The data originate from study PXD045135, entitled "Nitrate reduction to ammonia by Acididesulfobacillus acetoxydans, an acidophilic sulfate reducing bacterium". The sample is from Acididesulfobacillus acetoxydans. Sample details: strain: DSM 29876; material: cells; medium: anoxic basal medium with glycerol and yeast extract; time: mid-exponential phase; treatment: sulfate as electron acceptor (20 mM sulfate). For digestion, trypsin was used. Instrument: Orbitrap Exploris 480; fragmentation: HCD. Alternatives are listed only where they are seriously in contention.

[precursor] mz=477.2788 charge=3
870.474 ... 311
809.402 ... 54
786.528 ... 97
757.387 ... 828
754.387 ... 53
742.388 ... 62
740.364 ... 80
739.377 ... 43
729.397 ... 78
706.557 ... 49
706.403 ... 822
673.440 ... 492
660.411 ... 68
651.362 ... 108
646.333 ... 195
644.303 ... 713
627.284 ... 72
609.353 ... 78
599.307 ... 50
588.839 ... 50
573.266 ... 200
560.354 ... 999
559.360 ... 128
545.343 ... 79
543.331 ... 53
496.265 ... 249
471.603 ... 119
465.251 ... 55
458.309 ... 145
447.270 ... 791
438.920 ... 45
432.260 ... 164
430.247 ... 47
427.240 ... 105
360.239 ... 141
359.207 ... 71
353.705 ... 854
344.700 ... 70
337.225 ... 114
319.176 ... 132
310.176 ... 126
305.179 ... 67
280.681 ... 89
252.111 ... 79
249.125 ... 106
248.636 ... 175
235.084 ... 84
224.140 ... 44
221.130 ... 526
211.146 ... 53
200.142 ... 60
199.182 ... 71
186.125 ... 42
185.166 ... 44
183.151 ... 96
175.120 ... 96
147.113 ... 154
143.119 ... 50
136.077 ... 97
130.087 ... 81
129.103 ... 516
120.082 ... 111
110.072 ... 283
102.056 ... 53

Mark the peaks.
102.056 immonium E
129.103 y1-H2O
130.087 y1-NH3
147.113 y1
186.125 b2
224.140 y4^2+
280.681 y5^2+
337.225 y6^2+
360.239 y3
430.247 y4-NH3
447.270 y4
471.603 precursor-NH3^3+
543.331 y5-NH3
560.354 y5
573.266 b6
627.284 b7-NH3
644.303 b7
651.362 y13^2+
673.440 y6
729.397 a8
739.377 b8-H2O
740.364 b8-NH3
757.387 b8
786.528 y7
870.474 b9

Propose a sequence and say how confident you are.
KGNSGEALLLSGRK (99%)
Probable co-eluting peptide: TFPLHSPR, charge 2, m/z 477.76; its peaks: y1 175.120, b2 249.125, y3 359.207, y4 496.265, y5 609.353, y6 706.403